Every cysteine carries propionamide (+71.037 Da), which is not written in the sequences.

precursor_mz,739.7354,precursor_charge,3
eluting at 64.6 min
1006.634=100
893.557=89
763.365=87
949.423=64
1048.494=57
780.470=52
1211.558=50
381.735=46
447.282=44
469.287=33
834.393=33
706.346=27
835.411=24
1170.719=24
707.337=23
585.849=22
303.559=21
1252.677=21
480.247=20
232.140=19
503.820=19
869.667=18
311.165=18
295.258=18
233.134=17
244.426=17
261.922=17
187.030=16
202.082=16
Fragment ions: y4+ 480.247; y6+ 706.346; y7+ 763.365; y8+ 834.393; y9+ 949.423; y10+ 1048.494; y11+ 1211.558; b4+ 469.287; b7+ 780.470; b8+ 893.557; b8++ 447.282; b9+ 1006.634; b9++ 503.820; b7-H2O++ 381.735
Candidate peptides:
- RIAQPTLLLYVDAGPETMTK (prob. 99%)
Modifications: none; Molecular formula: C99H165N25O30S; Share of listed intensity explained: 71%; Cleavages seen: 10 of 19; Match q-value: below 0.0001; Species: Bos taurus; Neutral mass: 2216.184 Da; Order not fixed by the main ion series: R1-Q4, P5-L7, P15-E16, T17-K20

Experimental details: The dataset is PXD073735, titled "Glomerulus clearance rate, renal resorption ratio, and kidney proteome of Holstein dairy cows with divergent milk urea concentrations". Sample from Bos taurus. For digestion, trypsin was used. Spectra from Q Exactive HF.